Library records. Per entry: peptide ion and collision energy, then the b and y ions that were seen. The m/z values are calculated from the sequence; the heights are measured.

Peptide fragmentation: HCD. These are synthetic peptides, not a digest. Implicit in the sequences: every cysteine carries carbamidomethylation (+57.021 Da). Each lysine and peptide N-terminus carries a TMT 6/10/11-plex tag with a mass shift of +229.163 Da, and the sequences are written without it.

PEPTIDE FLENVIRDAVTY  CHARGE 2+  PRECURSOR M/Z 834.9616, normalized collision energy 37
• 182.081 130 "y1"
• 283.129 210 "y2"
• 377.239 589 "b1"
• 490.323 270 "b2"
• 551.335 170 "b7^2"
• 608.848 939 "b8^2"
• 619.365 420 "b3"
• 644.367 460 "b9^2"
• 693.901 549 "b10^2"
• 724.362 150 "y6"
• 733.408 709 "b4"
• 744.425 370 "b11^2"
• 832.477 999 "b5"
• 837.446 160 "y7"
• 936.515 160 "y8"
• 945.561 310 "b6"
• 1050.558 509 "y9"
• 1179.600 320 "y10"
• 1216.689 50 "b8"
• 1287.726 90 "b9"
• 1292.684 629 "y11"
• 1386.794 60 "b10"

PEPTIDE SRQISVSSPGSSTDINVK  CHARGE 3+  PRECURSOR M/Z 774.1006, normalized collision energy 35
• 237.155 32 "b2^2"
• 376.276 999 "y1"
• 401.243 158 "b5^2"
• 450.777 84 "b6^2"
• 475.344 431 "y2"
• 494.293 221 "b7^2"
• 537.809 263 "b8^2"
• 586.335 53 "b9^2"
• 589.387 831 "y3"
• 614.846 242 "b10^2"
• 623.846 147 "y10^2"
• 658.362 242 "b11^2"
• 701.878 116 "b12^2"
• 702.471 410 "y4"
• 714.446 74 "b4"
• 809.915 694 "b14^2"
• 817.498 284 "y5"
• 866.457 63 "b15^2"
• 900.546 105 "b6"
• 918.546 200 "y6"
• 923.479 116 "b16^2"
• 924.499 63 "y16^2"
• 987.578 158 "b7"
• 1005.578 168 "y7"
• 1074.610 389 "b8"
• 1092.610 116 "y8"
• 1149.631 158 "y9"
• 1228.685 105 "b10"
• 1246.684 189 "y10"
• 1315.717 42 "b11"
• 1420.748 53 "y12"
• 1618.823 105 "b14"

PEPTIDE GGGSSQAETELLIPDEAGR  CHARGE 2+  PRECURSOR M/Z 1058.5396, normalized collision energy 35
• 175.119 230 "y1"
• 232.140 50 "y2"
• 287.192 130 "b1"
• 303.178 310 "y3"
• 344.213 70 "b2"
• 401.235 80 "b3"
• 432.220 909 "y4"
• 488.267 120 "b4"
• 575.299 150 "b5"
• 644.300 999 "y6"
• 703.357 310 "b6"
• 757.384 260 "y7"
• 774.394 270 "b7"
• 870.468 150 "y8"
• 903.437 350 "b8"
• 983.552 260 "y9"
• 1004.485 170 "b9"
• 1112.595 90 "y10"
• 1133.527 529 "b10"
• 1213.642 220 "y11"
• 1246.611 539 "b11"
• 1342.685 140 "y12"
• 1359.695 480 "b12"
• 1413.722 150 "y13"
• 1472.779 250 "b13"
• 1541.781 60 "y14"
• 1628.813 60 "y15"
• 1684.859 70 "b15"
• 1715.845 30 "y16"
• 1772.866 30 "y17"
• 1813.902 20 "b16"
• 1829.888 50 "y18"
• 1941.960 60 "b18"

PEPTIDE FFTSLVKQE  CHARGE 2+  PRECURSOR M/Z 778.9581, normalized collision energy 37
• 377.239 869 "b1"
• 524.307 430 "b2"
• 625.355 410 "b3"
• 633.377 919 "y3"
• 641.402 789 "b7^2"
• 705.431 519 "b8^2"
• 712.387 689 "b4"
• 732.445 539 "y4"
• 825.471 919 "b5"
• 845.529 300 "y5"
• 924.539 999 "b6"
• 932.561 559 "y6"
• 1033.609 589 "y7"
• 1180.677 829 "y8"

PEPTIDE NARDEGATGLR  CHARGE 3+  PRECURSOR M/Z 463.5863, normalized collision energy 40
• 175.119 999 "y1"
• 286.179 110 "b3^2"
• 288.203 40 "y2"
• 343.693 240 "b4^2"
• 344.213 110 "b1"
• 345.224 110 "y3"
• 408.214 120 "b5^2"
• 415.250 130 "b2"
• 436.725 90 "b6^2"
• 446.272 240 "y4"
• 472.243 120 "b7^2"
• 487.754 20 "y9^2"
• 517.309 90 "y5"
• 522.767 90 "b8^2"
• 523.273 150 "y10^2"
• 551.278 490 "b9^2"
• 574.331 360 "y6"
• 607.820 140 "b10^2"
• 703.373 140 "y7"
• 818.400 100 "y8"
• 1101.549 30 "b9"

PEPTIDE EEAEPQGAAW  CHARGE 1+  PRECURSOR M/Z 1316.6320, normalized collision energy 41
• 205.097 40 "y1"
• 276.134 30 "y2"
• 359.213 430 "b1"
• 488.255 999 "b2"
• 559.292 450 "b3"
• 688.335 350 "b4"
• 785.388 50 "b5"
• 913.446 40 "b6"
• 970.468 40 "b7"

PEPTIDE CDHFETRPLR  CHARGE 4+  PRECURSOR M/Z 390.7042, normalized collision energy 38
• 175.119 619 "y1"
• 193.132 70 "y3^2"
• 271.182 80 "y4^2"
• 288.203 140 "y2"
• 321.647 250 "b3^2"
• 321.706 709 "y5^2"
• 352.530 80 "y8^3"
• 385.256 679 "y3"
• 386.227 190 "y6^2"
• 390.201 300 "b1"
• 392.520 20 "b7^3"
• 395.181 50 "b4^2"
• 459.702 40 "b5^2"
• 459.761 689 "y7^2"
• 505.228 999 "b2"
• 510.226 10 "b6^2"
• 528.291 110 "y8^2"
• 585.804 30 "y9^2"
• 642.287 200 "b3"
• 642.405 20 "y5"

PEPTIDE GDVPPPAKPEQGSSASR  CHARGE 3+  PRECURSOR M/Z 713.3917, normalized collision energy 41
• 175.119 110 "y1"
• 262.151 10 "y2"
• 287.192 30 "b1"
• 333.188 20 "y3"
• 402.219 999 "b2"
• 420.220 20 "y4"
• 501.287 599 "b3"
• 507.252 20 "y5"
• 564.274 40 "y6"
• 598.340 110 "b4"
• 610.874 150 "b8^2"
• 638.346 40 "y10^2"
• 692.332 110 "y7"
• 695.393 10 "b5"
• 722.391 120 "y12^2"
• 723.922 30 "b10^2"
• 770.918 200 "y13^2"
• 819.444 160 "y14^2"
• 821.375 30 "y8"
• 863.482 30 "b7"
• 868.978 10 "y15^2"
• 903.494 10 "b14^2"
• 918.428 450 "y9"
• 1275.685 20 "y10"
• 1346.723 30 "y11"
• 1443.775 110 "y12"
• 1540.828 80 "y13"
• 1637.881 30 "y14"

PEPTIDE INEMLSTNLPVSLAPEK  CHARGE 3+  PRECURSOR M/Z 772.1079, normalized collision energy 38
• 301.689 100 "y3^2"
• 343.254 40 "b1"
• 376.276 300 "y1"
• 457.297 20 "b2"
• 505.318 90 "y2"
• 586.340 160 "b3"
• 602.371 999 "y3"
• 673.408 290 "y4"
• 717.380 300 "b4"
• 786.492 70 "y5"
• 830.464 230 "b5"
• 873.524 100 "y6"
• 917.496 100 "b6"
• 972.593 30 "y7"
• 1018.544 60 "b7"
• 1069.646 110 "y8"
• 1132.587 210 "b8"
• 1245.671 150 "b9"

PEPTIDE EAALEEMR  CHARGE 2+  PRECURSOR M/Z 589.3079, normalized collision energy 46
• 175.119 749 "y1"
• 306.159 689 "y2"
• 359.213 390 "b1"
• 430.250 539 "b2"
• 435.202 150 "y3"
• 501.287 999 "b3"
• 564.245 40 "y4"
• 614.371 460 "b4"
• 677.329 40 "y5"
• 743.414 300 "b5"
• 748.366 40 "y6"
• 819.403 130 "y7"
• 872.456 60 "b6"

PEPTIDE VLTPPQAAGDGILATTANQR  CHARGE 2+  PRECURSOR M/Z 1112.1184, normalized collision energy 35
• 175.119 110 "y1"
• 303.178 40 "y2"
• 329.239 779 "b1"
• 417.220 30 "y3"
• 442.323 849 "b2"
• 488.258 50 "y4"
• 543.370 909 "b3"
• 589.305 50 "y5"
• 640.423 20 "b4"
• 690.353 70 "y6"
• 743.884 10 "y15^2"
• 761.390 110 "y7"
• 792.410 70 "y16^2"
• 840.937 460 "y17^2"
• 865.534 50 "b6"
• 874.474 120 "y8"
• 936.572 20 "b7"
• 987.558 30 "y9"
• 1007.609 20 "b8"
• 1044.580 999 "y10"
• 1159.607 60 "y11"
• 1179.657 50 "b10"
• 1216.628 160 "y12"
• 1236.679 40 "b11"
• 1287.665 190 "y13"
• 1349.763 30 "b12"
• 1358.702 170 "y14"
• 1486.761 60 "y15"
• 1533.884 20 "b14"
• 1583.814 240 "y16"
• 1680.866 739 "y17"
• 1781.914 100 "y18"
• 1894.998 130 "y19"

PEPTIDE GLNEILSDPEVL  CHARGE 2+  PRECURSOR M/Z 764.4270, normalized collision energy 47
• 132.102 30 "y1"
• 231.170 50 "y2"
• 287.192 130 "b1"
• 400.276 130 "b2"
• 457.266 10 "y4"
• 514.319 310 "b3"
• 643.361 999 "b4"
• 756.445 290 "b5"
• 869.529 60 "b6"
• 956.561 20 "b7"
• 1071.588 80 "b8"

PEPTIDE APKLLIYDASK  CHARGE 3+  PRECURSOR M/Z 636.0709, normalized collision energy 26
• 301.207 250 "b1"
• 376.276 80 "y1"
• 434.805 90 "b4^2"
• 463.308 170 "y2"
• 491.347 539 "b5^2"
• 534.345 549 "y3"
• 547.889 859 "b6^2"
• 629.420 320 "b7^2"
• 649.372 290 "y4"
• 686.934 999 "b8^2"
• 722.452 250 "b9^2"
• 765.968 150 "b10^2"
• 803.503 490 "y10^2"
• 812.435 440 "y5"
• 925.519 180 "y6"